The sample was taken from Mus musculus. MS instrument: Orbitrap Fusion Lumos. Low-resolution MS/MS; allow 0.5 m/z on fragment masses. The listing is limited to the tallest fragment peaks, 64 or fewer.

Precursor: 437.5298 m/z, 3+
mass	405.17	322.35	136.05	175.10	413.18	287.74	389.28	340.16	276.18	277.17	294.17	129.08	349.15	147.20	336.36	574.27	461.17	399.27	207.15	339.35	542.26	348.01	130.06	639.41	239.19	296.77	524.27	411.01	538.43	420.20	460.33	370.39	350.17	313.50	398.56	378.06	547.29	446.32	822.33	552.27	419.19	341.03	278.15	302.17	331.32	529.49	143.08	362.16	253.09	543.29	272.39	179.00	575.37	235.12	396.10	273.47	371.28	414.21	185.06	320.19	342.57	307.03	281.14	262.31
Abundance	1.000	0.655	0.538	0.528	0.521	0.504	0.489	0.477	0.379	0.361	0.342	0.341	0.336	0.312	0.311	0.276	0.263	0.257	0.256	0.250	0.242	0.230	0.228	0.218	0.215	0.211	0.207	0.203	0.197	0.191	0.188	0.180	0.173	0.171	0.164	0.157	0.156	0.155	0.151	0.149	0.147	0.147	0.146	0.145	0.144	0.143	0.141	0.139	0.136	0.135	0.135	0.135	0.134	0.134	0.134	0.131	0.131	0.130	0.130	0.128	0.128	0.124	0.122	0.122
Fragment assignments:
mz,ion
175.10,y1+
276.18,y2+
413.18,y3+
542.26,y4+
639.41,y5+
320.19,y5++
461.17,y8++
294.17,b2+
253.09,b5++
524.27,y4-H2O+
538.43,y10-H3PO4++
574.27,b6-H3PO4+
287.74,b6-H3PO4++
336.36,b7-H3PO4++
420.20,a4+
405.17,prec-H3PO4+++
414.21,y3+ M+1
575.37,b6-H3PO4+ M+1
Match: HRPGGS(+79.97)PEHTR, 0.99
Modifications: phosphorylation on S6
Calculated monoisotopic mass: 1309.5677 Da
Precursor error: -0.1 ppm
Explained intensity: 37%
Bonds covered: 8 of 10
Residues whose order the peaks leave open: H1-R2